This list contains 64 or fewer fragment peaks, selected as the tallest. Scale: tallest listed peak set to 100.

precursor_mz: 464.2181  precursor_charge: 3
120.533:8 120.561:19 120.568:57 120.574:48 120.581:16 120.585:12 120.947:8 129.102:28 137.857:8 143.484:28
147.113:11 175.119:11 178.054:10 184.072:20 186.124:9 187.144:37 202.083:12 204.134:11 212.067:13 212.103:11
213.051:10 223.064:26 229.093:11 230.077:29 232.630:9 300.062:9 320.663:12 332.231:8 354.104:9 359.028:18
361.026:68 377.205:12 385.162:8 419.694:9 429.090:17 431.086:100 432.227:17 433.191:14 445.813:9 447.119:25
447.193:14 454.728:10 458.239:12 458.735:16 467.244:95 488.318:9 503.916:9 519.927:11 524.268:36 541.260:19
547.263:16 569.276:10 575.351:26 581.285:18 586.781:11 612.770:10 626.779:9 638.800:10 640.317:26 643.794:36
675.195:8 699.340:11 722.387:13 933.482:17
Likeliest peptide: NDNNPNM[+15.9949]SGVK[+57.0215]K (confidence 0.60); else NDNNPNM[+15.9949]SGVKK[+57.0215] (confidence 0.15)
These differ only in where the modification sits.
Measured neutral mass: 1389.632 Da
Fragment annotation under the best match:
120.533:8(?) 120.561:19(?) 120.568:57(?) 120.574:48(?) 120.581:16(?) 120.585:12(?) 120.947:8(?) 129.102:28(y1-H2O) 137.857:8(?) 143.484:28(?)
147.113:11(y1) 175.119:11(?) 178.054:10(?) 184.072:20(?) 186.124:9(?) 187.144:37(?) 202.083:12(a2) 204.134:11(?) 212.067:13(b2-H2O) 212.103:11(?)
213.051:10(b2-NH3) 223.064:26(?) 229.093:11(?) 230.077:29(b2) 232.630:9(?) 300.062:9(?) 320.663:12(?) 332.231:8(y2) 354.104:9(?) 359.028:18(?)
361.026:68(?) 377.205:12(?) 385.162:8(?) 419.694:9(?) 429.090:17(?) 431.086:100(?) 432.227:17(?) 433.191:14(?) 445.813:9(?) 447.119:25(?)
447.193:14(?) 454.728:10(?) 458.239:12(y8-H2O^2) 458.735:16(y8-NH3^2) 467.244:95(y8^2) 488.318:9(y4) 503.916:9(?) 519.927:11(?) 524.268:36(y9^2) 541.260:19(?)
547.263:16(?) 569.276:10(?) 575.351:26(y5) 581.285:18(y10^2) 586.781:11(?) 612.770:10(?) 626.779:9(?) 638.800:10(y11^2) 640.317:26(?) 643.794:36(?)
675.195:8(?) 699.340:11(?) 722.387:13(y6) 933.482:17(y8)

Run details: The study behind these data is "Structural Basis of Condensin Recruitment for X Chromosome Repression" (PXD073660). Organism of origin: Caenorhabditis elegans. Sample conditions: treatment: BS3 cross-linking; dose: 0.5 mM BS3; extract: in-gel trypsin digest of cross-linked bands. Digestion: trypsin. Instrument | Orbitrap Ascend.